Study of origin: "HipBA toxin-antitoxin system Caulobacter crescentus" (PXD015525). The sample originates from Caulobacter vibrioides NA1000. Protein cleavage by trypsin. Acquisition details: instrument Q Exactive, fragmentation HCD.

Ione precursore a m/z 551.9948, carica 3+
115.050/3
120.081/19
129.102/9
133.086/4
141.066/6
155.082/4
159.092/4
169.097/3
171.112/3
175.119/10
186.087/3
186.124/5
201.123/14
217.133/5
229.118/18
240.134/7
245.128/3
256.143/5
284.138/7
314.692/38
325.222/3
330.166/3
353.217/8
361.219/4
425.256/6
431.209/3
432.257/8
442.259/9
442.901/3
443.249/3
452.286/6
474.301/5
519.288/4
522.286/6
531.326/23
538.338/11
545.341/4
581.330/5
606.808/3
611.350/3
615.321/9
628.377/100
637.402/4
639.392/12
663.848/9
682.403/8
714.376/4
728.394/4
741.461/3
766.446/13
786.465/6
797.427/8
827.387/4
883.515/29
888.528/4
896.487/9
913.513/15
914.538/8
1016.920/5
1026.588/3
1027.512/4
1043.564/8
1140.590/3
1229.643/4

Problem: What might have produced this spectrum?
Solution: GKPAAIVEFLPGLSVR
Chance of being right: 0.99
Alternative assignments: n/a

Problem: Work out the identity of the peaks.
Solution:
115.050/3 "n/a"
120.081/19 "imm F"
129.102/9 "n/a"
133.086/4 "b3-H2O++"
141.066/6 "n/a"
155.082/4 "internal PG"
159.092/4 "n/a"
169.097/3 "b2-NH3"
171.112/3 "internal GL"
175.119/10 "y1"
186.087/3 "n/a"
186.124/5 "b2"
201.123/14 "internal LS"
217.133/5 "n/a"
229.118/18 "n/a"
240.134/7 "internal PAA"
245.128/3 "n/a"
256.143/5 "n/a"
284.138/7 "n/a"
314.692/38 "y6++"
325.222/3 "n/a"
330.166/3 "n/a"
353.217/8 "internal PAAI"
361.219/4 "y3"
425.256/6 "n/a"
431.209/3 "n/a"
432.257/8 "n/a"
442.259/9 "n/a"
442.901/3 "n/a"
443.249/3 "n/a"
452.286/6 "internal PAAIV"
474.301/5 "y4"
519.288/4 "n/a"
522.286/6 "n/a"
531.326/23 "y5"
538.338/11 "b6"
545.341/4 "n/a"
581.330/5 "internal PAAIVE"
606.808/3 "n/a"
611.350/3 "y6-NH3"
615.321/9 "n/a"
628.377/100 "y6"
637.402/4 "b7"
639.392/12 "n/a"
663.848/9 "n/a"
682.403/8 "n/a"
714.376/4 "n/a"
728.394/4 "n/a"
741.461/3 "y7"
766.446/13 "b8"
786.465/6 "n/a"
797.427/8 "n/a"
827.387/4 "n/a"
883.515/29 "n/a"
888.528/4 "y8"
896.487/9 "b9-NH3"
913.513/15 "b9"
914.538/8 "n/a"
1016.920/5 "n/a"
1026.588/3 "b10"
1027.512/4 "n/a"
1043.564/8 "n/a"
1140.590/3 "n/a"
1229.643/4 "n/a"
Further peaks fit a co-eluting peptide: VETPWFVDHLSLGR, charge 3, m/z 552.62; its peaks: b2 at 229.12, b3 at 330.17, y4 at 432.26, y5 at 545.34, y6 at 682.40, y7 at 797.43, y9 at 1043.56, y10 at 1229.64